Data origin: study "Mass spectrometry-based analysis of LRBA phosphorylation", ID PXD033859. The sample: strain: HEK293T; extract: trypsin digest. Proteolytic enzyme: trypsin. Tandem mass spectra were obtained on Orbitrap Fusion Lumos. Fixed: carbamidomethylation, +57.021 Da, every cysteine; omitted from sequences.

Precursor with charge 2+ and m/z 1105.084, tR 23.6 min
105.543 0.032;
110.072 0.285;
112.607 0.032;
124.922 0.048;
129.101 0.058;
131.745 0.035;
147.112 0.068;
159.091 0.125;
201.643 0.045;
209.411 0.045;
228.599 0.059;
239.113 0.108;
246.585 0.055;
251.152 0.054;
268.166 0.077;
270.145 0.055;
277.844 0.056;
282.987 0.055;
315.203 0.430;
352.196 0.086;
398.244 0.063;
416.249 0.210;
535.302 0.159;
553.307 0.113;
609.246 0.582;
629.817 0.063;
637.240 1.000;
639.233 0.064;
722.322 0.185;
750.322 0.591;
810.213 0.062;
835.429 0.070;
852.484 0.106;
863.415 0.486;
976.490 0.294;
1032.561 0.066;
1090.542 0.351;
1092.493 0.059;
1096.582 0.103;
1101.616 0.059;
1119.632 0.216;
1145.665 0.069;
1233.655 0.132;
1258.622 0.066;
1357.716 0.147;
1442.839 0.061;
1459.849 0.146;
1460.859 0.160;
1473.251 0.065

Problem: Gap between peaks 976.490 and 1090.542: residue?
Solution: A difference of 114.052 is observed; it matches asparagine (N), residue mass 114.043.

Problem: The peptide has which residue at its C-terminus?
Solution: Lysine, symbol K.

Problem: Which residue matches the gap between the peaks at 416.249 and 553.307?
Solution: The gap is 137.058, which matches histidine (H), residue mass 137.059.

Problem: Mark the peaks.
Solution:
637.240 → b5
750.322 → b6
609.246 → a5
863.415 → b7
315.203 → y3
1090.542 → b9
976.490 → b8
110.072 → imm. H
1119.632 → y10
416.249 → y4
1460.859 → y13 isotope
535.302 → y5-18
1357.716 → b12
1459.849 → y13
1233.655 → y11
159.091 → imm. W
553.307 → y5
239.113 → int. HT
852.484 → y7
1096.582 → p-17(2+)
352.196 → int. IHT
268.166 → int. PAV
147.112 → y1
1258.622 → b11
629.817 → b11(2+)
398.244 → y4-18
1442.839 → y13-17
1101.616 → y10-18
129.101 → y1-18
270.145 → int. TPA
251.152 → int. HI

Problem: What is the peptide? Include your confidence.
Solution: [Gln->pyro-Glu]-QLCDHILLNPAVWIHTPAK (confident)

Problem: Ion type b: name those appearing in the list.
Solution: b5, b6, b7, b8, b9, b11 and b12.